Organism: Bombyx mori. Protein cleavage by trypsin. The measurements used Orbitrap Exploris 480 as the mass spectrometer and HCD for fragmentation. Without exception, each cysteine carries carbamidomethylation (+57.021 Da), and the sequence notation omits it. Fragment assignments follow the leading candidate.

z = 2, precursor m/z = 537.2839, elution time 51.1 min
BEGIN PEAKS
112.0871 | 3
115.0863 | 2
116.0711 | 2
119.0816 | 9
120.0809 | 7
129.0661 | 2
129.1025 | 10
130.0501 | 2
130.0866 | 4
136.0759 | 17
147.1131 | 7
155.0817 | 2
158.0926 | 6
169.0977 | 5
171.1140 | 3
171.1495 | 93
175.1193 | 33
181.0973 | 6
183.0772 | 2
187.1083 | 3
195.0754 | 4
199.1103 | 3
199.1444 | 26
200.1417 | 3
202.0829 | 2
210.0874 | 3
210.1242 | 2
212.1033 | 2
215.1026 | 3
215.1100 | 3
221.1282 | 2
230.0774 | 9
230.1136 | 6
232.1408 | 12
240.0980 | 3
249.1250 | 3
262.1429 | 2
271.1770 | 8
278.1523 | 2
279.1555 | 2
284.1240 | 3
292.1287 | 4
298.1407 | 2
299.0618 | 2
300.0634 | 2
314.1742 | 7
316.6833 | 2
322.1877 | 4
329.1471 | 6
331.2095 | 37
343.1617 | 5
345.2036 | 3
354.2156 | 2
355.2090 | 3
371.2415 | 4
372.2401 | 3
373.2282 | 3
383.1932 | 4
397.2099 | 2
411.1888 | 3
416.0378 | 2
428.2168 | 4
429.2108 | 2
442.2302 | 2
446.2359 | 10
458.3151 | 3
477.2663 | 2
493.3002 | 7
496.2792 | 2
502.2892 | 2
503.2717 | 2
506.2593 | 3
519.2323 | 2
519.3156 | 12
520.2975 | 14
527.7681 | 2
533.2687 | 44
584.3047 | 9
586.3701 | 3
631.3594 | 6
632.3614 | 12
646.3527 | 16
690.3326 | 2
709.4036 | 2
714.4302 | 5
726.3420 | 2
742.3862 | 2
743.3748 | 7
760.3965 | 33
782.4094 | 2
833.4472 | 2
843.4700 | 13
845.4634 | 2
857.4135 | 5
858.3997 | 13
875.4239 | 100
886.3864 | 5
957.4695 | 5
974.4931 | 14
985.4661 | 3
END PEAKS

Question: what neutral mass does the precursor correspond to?
Evaluating 2 × (m/z − 1.00728) gives 1072.553 Da.

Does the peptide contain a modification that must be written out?
Nope.

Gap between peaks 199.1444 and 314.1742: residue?
The residue matching the gap of 115.0298 is aspartate (D), residue mass 115.0269.

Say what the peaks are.
175.1193 (y1), 232.1408 (y2), 331.2095 (y3), 446.2359 (y4), 533.2687 (y5), 646.3527 (y6), 760.3965 (y7), 875.4239 (y8), 974.4931 (y9), 199.1444 (b2), 314.1742 (b3), 428.2168 (b4), 158.0926 (y1-NH3), 429.2108 (y4-NH3), 742.3862 (y7-H2O), 743.3748 (y7-NH3), 857.4135 (y8-H2O), 858.3997 (y8-NH3), 957.4695 (y9-NH3), 411.1888 (b4-NH3), 171.1495 (a2), 187.1083 (int. VD-CO), 202.0829 (int. DN-CO), 215.1026 (int. VD), 230.0774 (int. DN), 329.1471 (int. VDN), 343.1617 (int. DNL), 442.2302 (int. VDNL), 112.0871 (immonium R-NH3)

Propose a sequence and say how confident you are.
VVDNLSDVGR (firm)

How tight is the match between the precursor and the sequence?
Theoretical m/z 537.2829; mass error +1.8 ppm.

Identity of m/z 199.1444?
The ion b2 accounts for m/z 199.1444: the first 2 residues (VV), charge 1+.

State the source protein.
Uncharacterized protein (A0A8R2HQE7), residues 198 to 207; it is shared, with other genes numbering 1.